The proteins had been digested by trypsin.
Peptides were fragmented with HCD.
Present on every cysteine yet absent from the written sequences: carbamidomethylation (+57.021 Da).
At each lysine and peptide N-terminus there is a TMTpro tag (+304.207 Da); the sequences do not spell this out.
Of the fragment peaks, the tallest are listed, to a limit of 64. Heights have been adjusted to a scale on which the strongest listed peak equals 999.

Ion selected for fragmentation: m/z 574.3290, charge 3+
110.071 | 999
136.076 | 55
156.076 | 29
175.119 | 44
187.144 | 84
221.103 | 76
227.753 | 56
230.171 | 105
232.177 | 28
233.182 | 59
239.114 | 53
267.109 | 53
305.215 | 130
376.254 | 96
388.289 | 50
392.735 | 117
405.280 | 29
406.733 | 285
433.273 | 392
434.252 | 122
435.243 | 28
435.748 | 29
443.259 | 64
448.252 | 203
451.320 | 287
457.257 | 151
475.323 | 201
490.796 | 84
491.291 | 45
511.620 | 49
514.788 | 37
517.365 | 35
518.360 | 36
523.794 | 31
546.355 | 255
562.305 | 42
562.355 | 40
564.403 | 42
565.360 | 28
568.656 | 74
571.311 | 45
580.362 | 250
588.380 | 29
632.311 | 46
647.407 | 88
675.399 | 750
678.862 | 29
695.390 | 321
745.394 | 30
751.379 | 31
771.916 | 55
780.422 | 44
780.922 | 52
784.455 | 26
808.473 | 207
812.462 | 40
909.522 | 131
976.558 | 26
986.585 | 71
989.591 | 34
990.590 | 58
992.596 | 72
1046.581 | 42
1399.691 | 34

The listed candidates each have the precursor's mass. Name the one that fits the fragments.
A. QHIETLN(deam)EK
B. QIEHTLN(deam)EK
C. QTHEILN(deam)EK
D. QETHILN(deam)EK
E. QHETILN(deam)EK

Answer B: QIEHTLN(deam)EK. Matches (b and y ions) = 10 for A, 14 for B, 7 for C, 8 for D and 7 for E.

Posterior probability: 0.99
Assigned peaks: y1 (451.320), y2 (580.362), y3 (695.390), y4 (808.473), y5 (909.522), y6 (1046.581), y6(2+) (523.794), b1 (433.273), b2 (546.355), b3 (675.399), b4 (812.462), b4(2+) (406.733), b5(2+) (457.257), b7(2+) (571.311), y2-H2O (562.355), y6-H2O(2+) (514.788), b5-H2O(2+) (448.252), b7-H2O(2+) (562.305), a1 (405.280), a2 (518.360), a3 (647.407), parent-NH3(3+) (568.656), int(HT-H2O) (221.103), int(HT) (239.114), int(EH) (267.109), immonium H (110.071), cleaved tag (305.215)